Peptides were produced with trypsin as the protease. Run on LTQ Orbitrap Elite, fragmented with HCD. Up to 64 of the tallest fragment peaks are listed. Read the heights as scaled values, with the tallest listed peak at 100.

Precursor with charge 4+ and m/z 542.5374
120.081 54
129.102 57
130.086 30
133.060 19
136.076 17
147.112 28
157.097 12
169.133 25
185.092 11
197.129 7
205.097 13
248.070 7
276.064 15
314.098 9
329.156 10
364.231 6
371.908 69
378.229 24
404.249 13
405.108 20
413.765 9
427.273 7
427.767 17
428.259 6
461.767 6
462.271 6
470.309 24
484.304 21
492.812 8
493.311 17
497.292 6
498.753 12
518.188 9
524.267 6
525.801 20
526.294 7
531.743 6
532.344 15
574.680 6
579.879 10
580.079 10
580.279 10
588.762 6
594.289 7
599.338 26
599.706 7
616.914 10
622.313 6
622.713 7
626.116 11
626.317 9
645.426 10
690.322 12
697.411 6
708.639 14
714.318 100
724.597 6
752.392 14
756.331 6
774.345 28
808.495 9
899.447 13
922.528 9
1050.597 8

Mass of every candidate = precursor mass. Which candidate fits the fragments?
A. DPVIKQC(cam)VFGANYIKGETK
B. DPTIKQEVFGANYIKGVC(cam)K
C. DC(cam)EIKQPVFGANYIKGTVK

C, which is DC(cam)EIKQPVFGANYIKGTVK. Series b and y, matched ions: 1 for A, 1 for B and 15 for C.

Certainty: 99%
Peak annotations: [(147.112, "y(1)"), (404.249, "y(4)"), (532.344, "y(5)"), (645.426, "y(6)"), (808.495, "y(7)"), (922.528, "y(8)"), (461.767, "y(8)^2+"), (497.292, "y(9)^2+"), (1050.597, "y(10)"), (525.801, "y(10)^2+"), (599.338, "y(11)^2+"), (276.064, "b(2)"), (405.108, "b(3)"), (518.188, "b(4)"), (774.345, "b(6)"), (129.102, "y(1)-H2O"), (130.086, "y(1)-NH3"), (756.331, "b(6)-H2O"), (248.070, "a(2)"), (462.271, "internal YIKG"), (120.081, "imm(F)"), (136.076, "imm(Y)")]